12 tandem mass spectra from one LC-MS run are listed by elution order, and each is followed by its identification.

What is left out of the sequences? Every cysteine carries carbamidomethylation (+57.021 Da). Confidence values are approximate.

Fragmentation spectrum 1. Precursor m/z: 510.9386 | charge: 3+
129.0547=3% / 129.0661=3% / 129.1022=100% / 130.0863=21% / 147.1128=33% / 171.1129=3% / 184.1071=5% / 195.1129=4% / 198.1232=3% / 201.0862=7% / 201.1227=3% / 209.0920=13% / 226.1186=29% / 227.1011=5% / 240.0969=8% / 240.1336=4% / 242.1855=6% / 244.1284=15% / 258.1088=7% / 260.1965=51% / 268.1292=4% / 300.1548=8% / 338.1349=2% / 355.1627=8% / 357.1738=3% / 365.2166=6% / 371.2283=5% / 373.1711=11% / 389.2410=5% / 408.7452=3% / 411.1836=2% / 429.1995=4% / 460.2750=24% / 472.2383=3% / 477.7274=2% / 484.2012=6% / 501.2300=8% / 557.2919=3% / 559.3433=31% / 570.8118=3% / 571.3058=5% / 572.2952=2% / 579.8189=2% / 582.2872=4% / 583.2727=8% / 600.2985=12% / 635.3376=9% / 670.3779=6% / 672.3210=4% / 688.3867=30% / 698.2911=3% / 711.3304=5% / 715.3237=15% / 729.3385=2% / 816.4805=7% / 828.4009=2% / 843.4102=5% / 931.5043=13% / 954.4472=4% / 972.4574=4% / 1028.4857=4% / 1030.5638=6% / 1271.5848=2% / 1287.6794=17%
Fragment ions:
147.1128	y1
260.1965	y2
389.2410	y3
460.2750	y4
559.3433	y5
688.3867	y6
816.4805	y7
408.7452	y7 2+
931.5043	y8
1030.5638	y9
579.8189	y10 2+
1287.6794	y11
244.1284	b2
373.1711	b3
501.2300	b4
600.2985	b5
715.3237	b6
843.4102	b7
972.4574	b8
129.1022	y1-H2O
130.0863	y1-NH3
242.1855	y2-H2O
371.2283	y3-H2O
670.3779	y6-H2O
570.8118	y10-H2O 2+
571.3058	y10-NH3 2+
635.3376	y11-H2O 2+
226.1186	b2-H2O
227.1011	b2-NH3
355.1627	b3-H2O
484.2012	b4-NH3
582.2872	b5-H2O
583.2727	b5-NH3
698.2911	b6-NH3
954.4472	b8-H2O
477.7274	b8-H2O 2+
171.1129	internal VA
201.0862	internal AE
240.0969	internal EQ-H2O
258.1088	internal EQ
300.1548	internal EVA
357.1738	internal EQV
429.1995	internal EVAE
472.2383	internal VDKE
First choice: DKEQVDKEVAELK (0.99)
Precursor mass error: +0.2 ppm | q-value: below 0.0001 | From protein: M protein repeat protein (SMACR_04017, A0A8S8ZKF5) | Location: 410-422

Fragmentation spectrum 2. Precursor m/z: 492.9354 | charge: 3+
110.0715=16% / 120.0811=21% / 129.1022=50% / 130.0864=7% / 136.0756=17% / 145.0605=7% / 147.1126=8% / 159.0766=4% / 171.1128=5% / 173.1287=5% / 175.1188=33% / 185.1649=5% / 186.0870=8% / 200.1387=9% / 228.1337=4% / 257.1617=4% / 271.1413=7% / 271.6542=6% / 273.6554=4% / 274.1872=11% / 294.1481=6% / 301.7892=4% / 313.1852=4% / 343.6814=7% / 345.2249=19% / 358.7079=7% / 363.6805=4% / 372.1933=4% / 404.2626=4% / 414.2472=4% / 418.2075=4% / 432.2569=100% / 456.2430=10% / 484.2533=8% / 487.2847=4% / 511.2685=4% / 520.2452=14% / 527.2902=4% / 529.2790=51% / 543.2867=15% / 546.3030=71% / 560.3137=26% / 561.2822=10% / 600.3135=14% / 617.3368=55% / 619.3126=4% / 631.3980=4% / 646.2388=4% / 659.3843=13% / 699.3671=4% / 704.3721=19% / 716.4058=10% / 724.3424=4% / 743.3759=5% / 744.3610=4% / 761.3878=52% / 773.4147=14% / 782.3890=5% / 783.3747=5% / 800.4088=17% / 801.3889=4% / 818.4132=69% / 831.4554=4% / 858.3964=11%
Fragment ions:
175.1188	y1
274.1872	y2
345.2249	y3
560.3137	y5
617.3368	y6
704.3721	y7
761.3878	y8
818.4132	y9
432.2569	b4
546.3030	b5
273.6554	b5 2+
659.3843	b6
716.4058	b7
358.7079	b7 2+
257.1617	y2-NH3
543.2867	y5-NH3
271.6542	y5-H2O 2+
600.3135	y6-NH3
343.6814	y7-H2O 2+
743.3759	y8-H2O
744.3610	y8-NH3
372.1933	y8-H2O 2+
800.4088	y9-H2O
801.3889	y9-NH3
414.2472	b4-H2O
529.2790	b5-NH3
404.2626	a4
145.0605	internal GS
159.0766	internal SA
171.1128	internal IG
186.0870	internal GQ
200.1387	internal NI-CO
228.1337	internal NI
271.1413	internal GVN
418.2075	internal FGVN
120.0811	Imm-F
First choice: KFGVNIGGSGQSAVR (0.99)
Precursor mass error: -0.1 ppm | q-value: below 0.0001 | From protein: 4-aminobutyrate aminotransferase (SMACR_01953, A0A8S8ZN27) | Location: 475-489

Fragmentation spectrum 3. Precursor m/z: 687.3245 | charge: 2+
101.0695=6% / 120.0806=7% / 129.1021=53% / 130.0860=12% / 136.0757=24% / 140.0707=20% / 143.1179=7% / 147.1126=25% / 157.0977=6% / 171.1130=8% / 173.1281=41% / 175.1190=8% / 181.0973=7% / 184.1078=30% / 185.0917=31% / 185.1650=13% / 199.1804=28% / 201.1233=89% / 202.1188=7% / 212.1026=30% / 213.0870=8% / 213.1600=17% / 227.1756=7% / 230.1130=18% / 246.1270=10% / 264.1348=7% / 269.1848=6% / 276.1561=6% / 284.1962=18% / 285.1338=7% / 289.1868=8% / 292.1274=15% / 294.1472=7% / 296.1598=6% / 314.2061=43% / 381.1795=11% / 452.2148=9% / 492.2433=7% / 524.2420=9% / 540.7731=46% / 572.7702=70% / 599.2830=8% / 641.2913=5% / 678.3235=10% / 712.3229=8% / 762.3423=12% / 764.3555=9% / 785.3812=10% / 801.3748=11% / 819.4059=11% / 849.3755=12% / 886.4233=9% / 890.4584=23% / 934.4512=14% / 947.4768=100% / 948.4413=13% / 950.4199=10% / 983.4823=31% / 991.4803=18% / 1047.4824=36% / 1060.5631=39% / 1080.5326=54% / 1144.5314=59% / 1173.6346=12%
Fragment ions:
147.1126	y1
294.1472	y2
381.1795	y3
452.2148	y4
599.2830	y5
762.3423	y6
849.3755	y7
950.4199	y8
1047.4824	y9
524.2420	y9 2+
1144.5314	y10
572.7702	y10 2+
230.1130	b2
129.1021	y1-H2O
130.0860	y1-NH3
785.3812	y7-CH4SO
886.4233	y8-CH4SO
983.4823	y9-CH4SO
492.2433	y9-CH4SO 2+
1080.5326	y10-CH4SO
540.7731	y10-CH4SO 2+
212.1026	b2-H2O
213.0870	b2-NH3
101.0695	a1
202.1188	a2
678.3235	precursor-H2O 2+
296.1598	internal TPP
120.0806	Imm-F
136.0757	Imm-Y
First choice: QTPPTSYFASM(ox)K (0.99)
Precursor mass error: +0.8 ppm | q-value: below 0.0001 | From protein: alanine--glyoxylate transaminase (SMACR_02504, A0A8S8ZFM6) | Location: 285-296
Further peaks fit a co-eluting peptide: TVIIGGGDTATVAAK (2+, m/z 687.38): b2 201.1233, y3 289.1868, b3 314.2061, y10 890.4584, y11 947.4768, y12 1060.5631

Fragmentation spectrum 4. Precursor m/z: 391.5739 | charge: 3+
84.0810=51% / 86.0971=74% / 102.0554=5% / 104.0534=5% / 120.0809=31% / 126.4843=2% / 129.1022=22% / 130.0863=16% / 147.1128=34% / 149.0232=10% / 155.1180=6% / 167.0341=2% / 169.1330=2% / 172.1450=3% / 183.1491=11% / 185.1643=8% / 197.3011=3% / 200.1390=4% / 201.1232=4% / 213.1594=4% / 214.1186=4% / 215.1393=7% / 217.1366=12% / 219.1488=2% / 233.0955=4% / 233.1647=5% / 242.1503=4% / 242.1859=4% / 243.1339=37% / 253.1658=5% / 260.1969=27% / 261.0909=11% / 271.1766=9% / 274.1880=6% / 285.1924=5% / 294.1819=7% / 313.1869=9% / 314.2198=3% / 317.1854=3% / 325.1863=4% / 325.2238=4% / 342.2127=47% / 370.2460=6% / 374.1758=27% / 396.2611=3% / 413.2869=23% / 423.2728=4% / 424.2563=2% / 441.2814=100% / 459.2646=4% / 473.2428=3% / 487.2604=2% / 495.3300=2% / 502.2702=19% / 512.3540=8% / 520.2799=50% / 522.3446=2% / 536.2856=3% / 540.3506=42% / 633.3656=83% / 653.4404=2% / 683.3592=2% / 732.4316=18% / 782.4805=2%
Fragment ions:
147.1128	y1
260.1969	y2
520.2799	y4
633.3656	y5
317.1854	y5 2+
732.4316	y6
200.1390	b2
271.1766	b3
342.2127	b4
441.2814	b5
540.3506	b6
653.4404	b7
782.4805	b8
129.1022	y1-H2O
130.0863	y1-NH3
242.1859	y2-H2O
502.2702	y4-H2O
253.1658	b3-H2O
325.1863	b4-NH3
423.2728	b5-H2O
424.2563	b5-NH3
522.3446	b6-H2O
172.1450	a2
314.2198	a4
413.2869	a5
512.3540	a6
185.1643	internal VL-CO
213.1594	internal VL
214.1186	internal AAA
215.1393	internal LE-CO
233.0955	internal EM-CO
242.1503	internal AAV
243.1339	internal LE
261.0909	internal EM
313.1869	internal AAAV
374.1758	internal LEM
473.2428	internal VLEM
487.2604	internal LEMI
84.0810	Imm-K-NH3
86.0971	Imm-L/I
102.0554	Imm-E
104.0534	Imm-M
First choice: KAAAVVLEMIK (0.99)
Precursor mass error: +0.0 ppm | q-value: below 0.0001 | From protein: RuvB-like helicase (SMACR_04189, A0A8S8ZG98) | Location: 53-63

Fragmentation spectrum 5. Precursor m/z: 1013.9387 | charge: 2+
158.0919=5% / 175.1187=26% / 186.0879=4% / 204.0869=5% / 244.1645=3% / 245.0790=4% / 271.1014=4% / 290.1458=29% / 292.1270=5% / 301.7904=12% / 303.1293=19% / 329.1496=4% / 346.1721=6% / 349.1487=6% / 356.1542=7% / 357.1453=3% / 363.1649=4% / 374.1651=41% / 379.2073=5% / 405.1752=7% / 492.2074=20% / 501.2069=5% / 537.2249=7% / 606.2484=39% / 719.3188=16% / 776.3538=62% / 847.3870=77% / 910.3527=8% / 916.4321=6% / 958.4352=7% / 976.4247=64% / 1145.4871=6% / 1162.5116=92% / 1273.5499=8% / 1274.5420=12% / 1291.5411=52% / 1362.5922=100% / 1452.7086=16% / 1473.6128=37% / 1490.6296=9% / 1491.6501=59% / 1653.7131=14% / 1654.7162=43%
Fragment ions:
175.1187	y1
290.1458	y2
405.1752	y3
492.2074	y4
606.2484	y5
719.3188	y6
776.3538	y7
847.3870	y8
976.4247	y9
1162.5116	y10
1291.5411	y11
1362.5922	y12
1490.6296	y13
1653.7131	y14
303.1293	b3
374.1651	b4
537.2249	b5
158.0919	y1-NH3
958.4352	y9-H2O
1145.4871	y10-NH3
1273.5499	y11-H2O
1274.5420	y11-NH3
1473.6128	y13-NH3
356.1542	b4-H2O
357.1453	b4-NH3
346.1721	a4
186.0879	internal NA
292.1270	internal YQ
349.1487	internal NAY
363.1649	internal AYQ
First choice: STNAYQAEWEAGINSDDR (0.99)
Precursor mass error: -1.8 ppm | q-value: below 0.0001 | From protein: Heterokaryon incompatibility domain-containing protein (SMACR_04480, A0A8S8ZYM9) | Location: 195-212

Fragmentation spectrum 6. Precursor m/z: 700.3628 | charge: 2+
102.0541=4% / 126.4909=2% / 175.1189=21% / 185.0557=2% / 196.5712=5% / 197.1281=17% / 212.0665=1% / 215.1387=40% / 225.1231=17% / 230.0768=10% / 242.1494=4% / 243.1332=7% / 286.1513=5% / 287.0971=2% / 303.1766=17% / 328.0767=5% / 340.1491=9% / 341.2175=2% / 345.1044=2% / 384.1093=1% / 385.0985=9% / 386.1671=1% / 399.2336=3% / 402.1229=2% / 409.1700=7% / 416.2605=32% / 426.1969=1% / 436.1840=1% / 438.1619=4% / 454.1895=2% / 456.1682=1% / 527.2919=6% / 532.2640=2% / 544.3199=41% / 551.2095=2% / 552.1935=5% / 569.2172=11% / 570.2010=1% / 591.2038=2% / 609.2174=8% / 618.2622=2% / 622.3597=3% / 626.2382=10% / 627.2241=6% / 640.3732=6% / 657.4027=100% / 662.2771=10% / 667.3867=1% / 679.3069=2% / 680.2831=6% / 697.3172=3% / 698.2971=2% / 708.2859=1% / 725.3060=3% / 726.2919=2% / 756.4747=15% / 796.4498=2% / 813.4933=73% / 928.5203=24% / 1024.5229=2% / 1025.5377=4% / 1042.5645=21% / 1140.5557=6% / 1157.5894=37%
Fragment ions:
175.1189	y1
303.1766	y2
416.2605	y3
544.3199	y4
657.4027	y5
756.4747	y6
813.4933	y7
928.5203	y8
1042.5645	y9
1157.5894	y10
243.1332	b2
286.1513	y2-NH3
399.2336	y3-NH3
527.2919	y4-NH3
640.3732	y5-NH3
1025.5377	y9-NH3
1140.5557	y10-NH3
225.1231	b2-H2O
340.1491	b3-H2O
454.1895	b4-H2O
569.2172	b5-H2O
570.2010	b5-NH3
626.2382	b6-H2O
627.2241	b6-NH3
725.3060	b7-H2O
726.2919	b7-NH3
102.0541	a1
215.1387	a2
230.0768	internal DN
242.1494	internal LQ
287.0971	internal NDG
341.2175	internal VLQ
345.1044	internal DND
386.1671	internal NDGV
402.1229	internal DNDG
First choice: ELDNDGVLQLQR (0.99)
Precursor mass error: +0.5 ppm | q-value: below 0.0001 | From protein: PX domain-containing protein (SMACR_06654, A0A8S8ZP50) | Location: 310-321

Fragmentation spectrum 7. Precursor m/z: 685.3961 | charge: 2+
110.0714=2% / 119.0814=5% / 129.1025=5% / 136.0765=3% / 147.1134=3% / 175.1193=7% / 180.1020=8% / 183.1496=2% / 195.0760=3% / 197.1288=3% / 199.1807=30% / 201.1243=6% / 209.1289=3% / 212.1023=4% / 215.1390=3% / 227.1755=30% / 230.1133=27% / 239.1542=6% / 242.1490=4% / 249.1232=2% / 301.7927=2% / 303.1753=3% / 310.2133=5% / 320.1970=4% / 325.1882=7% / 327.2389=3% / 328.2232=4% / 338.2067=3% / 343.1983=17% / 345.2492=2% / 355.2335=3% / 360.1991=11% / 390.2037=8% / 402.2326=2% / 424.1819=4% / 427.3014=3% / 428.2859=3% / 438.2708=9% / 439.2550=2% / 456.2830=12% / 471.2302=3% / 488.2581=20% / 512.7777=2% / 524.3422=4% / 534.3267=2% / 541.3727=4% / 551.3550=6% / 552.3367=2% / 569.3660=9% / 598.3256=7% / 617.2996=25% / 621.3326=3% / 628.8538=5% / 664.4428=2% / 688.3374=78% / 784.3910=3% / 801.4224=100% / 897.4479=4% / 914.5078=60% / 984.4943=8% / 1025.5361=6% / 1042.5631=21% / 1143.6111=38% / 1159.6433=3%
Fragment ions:
175.1193	y1
303.1753	y2
360.1991	y3
488.2581	y4
617.2996	y5
688.3374	y6
801.4224	y7
914.5078	y8
1042.5631	y9
1143.6111	y10
628.8538	y11 2+
227.1755	b2
328.2232	b3
456.2830	b4
569.3660	b5
471.2302	y4-NH3
784.3910	y7-NH3
1025.5361	y9-NH3
512.7777	y9-H2O 2+
310.2133	b3-H2O
438.2708	b4-H2O
439.2550	b4-NH3
551.3550	b5-H2O
552.3367	b5-NH3
664.4428	b6-H2O
199.1807	a2
428.2859	a4
541.3727	a5
197.1288	internal LT-H2O
212.1023	internal TQ-H2O
215.1390	internal LT
230.1133	internal TQ
242.1490	internal QL
325.1882	internal LTQ-H2O
343.1983	internal LTQ
355.2335	internal QLL
First choice: LLTQLLAEQGQR (0.99)
Precursor mass error: +3.7 ppm | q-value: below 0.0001 | From protein: 1-phosphatidylinositol 4-kinase (SMACR_02169, A0A8S8ZXL9) | Location: 447-458

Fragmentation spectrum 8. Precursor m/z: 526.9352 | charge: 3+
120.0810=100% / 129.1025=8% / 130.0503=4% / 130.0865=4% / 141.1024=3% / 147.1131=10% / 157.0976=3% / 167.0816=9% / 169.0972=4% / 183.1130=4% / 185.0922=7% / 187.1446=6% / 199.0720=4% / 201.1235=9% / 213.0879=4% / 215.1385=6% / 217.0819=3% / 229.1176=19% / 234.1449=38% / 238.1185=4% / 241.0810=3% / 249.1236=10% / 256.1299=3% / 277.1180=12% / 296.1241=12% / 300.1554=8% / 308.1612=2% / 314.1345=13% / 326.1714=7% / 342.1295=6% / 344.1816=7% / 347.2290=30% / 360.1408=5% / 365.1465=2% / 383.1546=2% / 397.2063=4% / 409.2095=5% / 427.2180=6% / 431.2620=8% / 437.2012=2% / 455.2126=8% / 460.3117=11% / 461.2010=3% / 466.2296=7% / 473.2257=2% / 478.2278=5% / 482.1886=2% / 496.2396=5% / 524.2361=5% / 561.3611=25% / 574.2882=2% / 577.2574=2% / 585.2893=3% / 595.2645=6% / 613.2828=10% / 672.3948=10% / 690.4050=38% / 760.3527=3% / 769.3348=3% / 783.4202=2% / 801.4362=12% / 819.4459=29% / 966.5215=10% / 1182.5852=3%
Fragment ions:
147.1131	y1
234.1449	y2
347.2290	y3
460.3117	y4
561.3611	y5
690.4050	y6
819.4459	y7
966.5215	y8
1182.5852	y10
427.2180	y11 3+
229.1176	b2
300.1554	b3
397.2063	b4
613.2828	b6
760.3527	b7
129.1025	y1-H2O
130.0865	y1-NH3
672.3948	y6-H2O
801.4362	y7-H2O
466.2296	b5-H2O
201.1235	a2
585.2893	a6
141.1024	internal AP-CO
157.0976	internal PS-CO
167.0816	internal PS-H2O
169.0972	internal AP
185.0922	internal PS
187.1446	internal TI-CO
199.0720	internal SE-H2O
215.1385	internal TI
217.0819	internal SE
238.1185	internal APS-H2O
249.1236	internal EF-CO
256.1299	internal APS
277.1180	internal EF
296.1241	internal PSE-H2O
314.1345	internal PSE
326.1714	internal ETI-H2O
342.1295	internal EET-H2O
344.1816	internal ETI
360.1408	internal EET
461.2010	internal PSEF
473.2257	internal EETI
120.0810	Imm-F
First choice: LDAPSEFEETIISK (0.99)
Precursor mass error: +0.8 ppm | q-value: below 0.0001 | From protein: 26S proteasome regulatory subunit RPN2 (SMACR_08623, A0A8S8ZDR2) | Location: 92-105

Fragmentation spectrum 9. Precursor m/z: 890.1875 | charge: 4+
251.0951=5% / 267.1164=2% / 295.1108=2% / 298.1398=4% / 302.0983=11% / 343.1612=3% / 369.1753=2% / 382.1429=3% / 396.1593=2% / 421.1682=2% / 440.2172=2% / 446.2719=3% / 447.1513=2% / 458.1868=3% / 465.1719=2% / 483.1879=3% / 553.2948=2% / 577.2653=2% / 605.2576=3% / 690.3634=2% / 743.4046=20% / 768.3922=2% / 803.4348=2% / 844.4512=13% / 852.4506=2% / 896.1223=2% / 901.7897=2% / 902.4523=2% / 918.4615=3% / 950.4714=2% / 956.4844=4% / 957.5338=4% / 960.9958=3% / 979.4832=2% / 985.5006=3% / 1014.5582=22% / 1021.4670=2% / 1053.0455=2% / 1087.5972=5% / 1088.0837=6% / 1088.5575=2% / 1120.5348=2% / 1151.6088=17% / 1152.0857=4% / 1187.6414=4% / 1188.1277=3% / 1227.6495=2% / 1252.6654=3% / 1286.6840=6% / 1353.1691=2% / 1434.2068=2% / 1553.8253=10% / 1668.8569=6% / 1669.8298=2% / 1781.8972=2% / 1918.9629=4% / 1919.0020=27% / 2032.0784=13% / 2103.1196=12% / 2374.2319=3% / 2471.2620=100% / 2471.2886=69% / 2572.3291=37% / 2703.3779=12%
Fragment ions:
446.2719	y4
743.4046	y7
844.4512	y8
957.5338	y9
1014.5582	y10
1151.6088	y11
1252.6654	y12
1553.8253	y15
1668.8569	y16
1919.0020	y18
2032.0784	y19
2103.1196	y20
2374.2319	y23
2471.2886	y24
2572.3291	y25
1286.6840	y25 2+
2703.3779	y26
901.7897	y26 3+
343.1612	b4
458.1868	b5
605.2576	b6
577.2653	a6
267.1164	internal YM-CO
295.1108	internal YM
298.1398	internal PAE
302.0983	internal ADD
369.1753	internal PAEA
382.1429	internal SYM
396.1593	internal YMT
440.2172	internal PAEAA
483.1879	internal SYMT
553.2948	internal PAEAAI
First choice: GVADDFSYMTPAEAAIHLDTSLTHGLTPAEALSR (0.99)
Precursor mass error: +1.8 ppm | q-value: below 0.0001 | From protein: Calcium-transporting ATPase (SMACR_04567, A0A8S8ZYV1) | Location: 53-86

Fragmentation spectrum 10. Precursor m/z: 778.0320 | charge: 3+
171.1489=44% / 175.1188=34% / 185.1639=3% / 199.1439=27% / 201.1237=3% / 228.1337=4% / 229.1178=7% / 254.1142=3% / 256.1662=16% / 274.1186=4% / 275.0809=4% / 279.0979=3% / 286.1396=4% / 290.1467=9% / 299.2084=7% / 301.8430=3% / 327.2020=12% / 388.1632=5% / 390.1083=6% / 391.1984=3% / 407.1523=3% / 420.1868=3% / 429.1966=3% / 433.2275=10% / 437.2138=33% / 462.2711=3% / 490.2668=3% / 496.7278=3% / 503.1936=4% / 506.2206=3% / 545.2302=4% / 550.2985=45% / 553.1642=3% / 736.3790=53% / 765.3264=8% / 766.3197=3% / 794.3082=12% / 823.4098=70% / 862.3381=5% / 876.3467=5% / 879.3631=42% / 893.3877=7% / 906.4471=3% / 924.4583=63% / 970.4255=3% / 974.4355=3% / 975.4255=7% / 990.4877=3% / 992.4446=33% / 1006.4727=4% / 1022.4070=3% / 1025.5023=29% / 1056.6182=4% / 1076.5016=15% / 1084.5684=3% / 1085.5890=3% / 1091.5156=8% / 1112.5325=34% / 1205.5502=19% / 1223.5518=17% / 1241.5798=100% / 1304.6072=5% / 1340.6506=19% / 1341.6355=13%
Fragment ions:
175.1188	y1
290.1467	y2
437.2138	y3
550.2985	y4
736.3790	y5
823.4098	y6
924.4583	y7
1025.5023	y8
1112.5325	y9
1241.5798	y10
1340.6506	y11
199.1439	b2
256.1662	b3
327.2020	b4
490.2668	b5
765.3264	b7
879.3631	b8
992.4446	b9
1091.5156	b10
420.1868	y3-NH3
906.4471	y7-H2O
862.3381	b8-NH3
974.4355	b9-H2O
975.4255	b9-NH3
171.1489	a2
299.2084	a4
462.2711	a5
201.1237	internal VE-CO
228.1337	internal NL
229.1178	internal VE
274.1186	internal SW
275.0809	internal CN
279.0979	internal YD
388.1632	internal CNL
390.1083	internal DCN
391.1984	internal VGAY
503.1936	internal DCNL
First choice: VVGAYDCNLVESTTSWLFDR (0.99)
Precursor mass error: -4.3 ppm | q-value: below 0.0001 | From protein: Curved DNA-binding protein (SMACR_01860, A0A8S8ZYR5) | Location: 198-217

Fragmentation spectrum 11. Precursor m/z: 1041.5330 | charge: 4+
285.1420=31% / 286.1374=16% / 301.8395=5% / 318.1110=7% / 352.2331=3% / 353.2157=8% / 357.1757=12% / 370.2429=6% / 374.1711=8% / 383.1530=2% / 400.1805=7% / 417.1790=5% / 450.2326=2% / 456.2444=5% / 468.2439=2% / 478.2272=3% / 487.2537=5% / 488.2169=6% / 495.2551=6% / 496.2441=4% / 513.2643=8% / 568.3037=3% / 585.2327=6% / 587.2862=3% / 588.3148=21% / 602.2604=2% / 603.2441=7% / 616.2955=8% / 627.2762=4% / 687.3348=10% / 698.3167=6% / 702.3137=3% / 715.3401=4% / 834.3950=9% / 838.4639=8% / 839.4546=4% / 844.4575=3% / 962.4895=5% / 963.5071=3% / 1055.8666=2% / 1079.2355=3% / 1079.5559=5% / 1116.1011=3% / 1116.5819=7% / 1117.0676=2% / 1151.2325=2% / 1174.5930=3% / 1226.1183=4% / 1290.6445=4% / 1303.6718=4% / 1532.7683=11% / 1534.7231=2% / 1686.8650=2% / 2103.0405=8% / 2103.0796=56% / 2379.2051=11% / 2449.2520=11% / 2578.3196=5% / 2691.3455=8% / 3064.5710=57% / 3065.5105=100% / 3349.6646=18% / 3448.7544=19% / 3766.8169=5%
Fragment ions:
588.3148	y6
838.4639	y8
1303.6718	y12
2103.0796	y20
1116.1011	y21 2+
2449.2520	y23
2578.3196	y24
3064.5710	y28
1532.7683	y28 2+
3349.6646	y31
3448.7544	y32
513.2643	b5
715.3401	b7
1079.5559	b20 2+
468.2439	y9-H2O 2+
495.2551	b5-H2O
496.2441	b5-NH3
627.2762	b6-NH3
698.3167	b7-NH3
286.1374	internal GLD
318.1110	internal DMA
357.1757	internal AVDA
374.1711	internal PFE
400.1805	internal NGLD
417.1790	internal GLDM
487.2537	internal PFEL
616.2955	internal PFELE
687.3348	internal PFELEA
First choice: LNGLDMAVDAVPFELEAFKPFGDVVANPRPDLHPAMAAK (0.85)
Precursor mass error: +0.2 ppm | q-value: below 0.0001 | From protein: Ureidoglycolate hydrolase (SMACR_06275, A0A8S8ZWN3) | Location: 9-47

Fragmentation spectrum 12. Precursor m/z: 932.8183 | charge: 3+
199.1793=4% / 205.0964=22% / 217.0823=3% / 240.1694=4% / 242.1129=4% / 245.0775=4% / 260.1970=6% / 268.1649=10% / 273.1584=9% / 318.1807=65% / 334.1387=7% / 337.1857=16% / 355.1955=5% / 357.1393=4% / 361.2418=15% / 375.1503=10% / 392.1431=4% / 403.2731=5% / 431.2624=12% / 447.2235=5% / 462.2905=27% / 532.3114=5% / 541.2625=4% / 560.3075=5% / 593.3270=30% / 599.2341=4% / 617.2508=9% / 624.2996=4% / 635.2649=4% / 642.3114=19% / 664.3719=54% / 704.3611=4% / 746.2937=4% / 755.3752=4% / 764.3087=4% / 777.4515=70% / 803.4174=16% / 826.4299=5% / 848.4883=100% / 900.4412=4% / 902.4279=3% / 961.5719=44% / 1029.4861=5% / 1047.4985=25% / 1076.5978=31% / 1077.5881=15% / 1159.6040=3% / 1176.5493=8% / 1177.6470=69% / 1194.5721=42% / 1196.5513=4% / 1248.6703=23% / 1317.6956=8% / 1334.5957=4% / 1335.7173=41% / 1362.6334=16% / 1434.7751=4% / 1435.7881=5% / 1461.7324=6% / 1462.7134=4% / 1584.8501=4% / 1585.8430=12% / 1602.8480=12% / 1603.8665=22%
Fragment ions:
260.1970	y2
361.2418	y3
462.2905	y4
593.3270	y5
664.3719	y6
777.4515	y7
848.4883	y8
961.5719	y9
1076.5978	y10
1177.6470	y11
1248.6703	y12
1335.7173	y13
1434.7751	y14
1602.8480	y16
205.0964	b2
318.1807	b3
431.2624	b4
560.3075	b5
704.3611	b7
803.4174	b8
1047.4985	b10
1194.5721	b11
1362.6334	b13
1461.7324	b14
1317.6956	y13-H2O
1584.8501	y16-H2O
1585.8430	y16-NH3
900.4412	b9-H2O
1029.4861	b10-H2O
1176.5493	b11-H2O
532.3114	a5
217.0823	internal ES
245.0775	internal DE
268.1649	internal PAV
355.1955	internal PAVS
375.1503	internal SATD
392.1431	internal DEF
447.2235	internal MTTL
1435.7881	y14 13C
First choice: GFLIESGVDEFPAVSATDIALAMTTLK (0.99)
Precursor mass error: +1.0 ppm | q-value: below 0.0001 | From protein: Amidohydrolase-related domain-containing protein (SMACR_08732, A0A8S9A374) | Location: 171-197

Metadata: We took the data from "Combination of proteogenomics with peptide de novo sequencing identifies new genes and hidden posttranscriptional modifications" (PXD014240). The sample analysed here came from Sordaria macrospora. Sample conditions: strain: R19027 (wild type); genotype: wild type; genome: PRJNA391581; material: mycelium; time: 7 days; medium: BMM liquid medium; method: trypsin digestion, pH 8. enzyme=trypsin.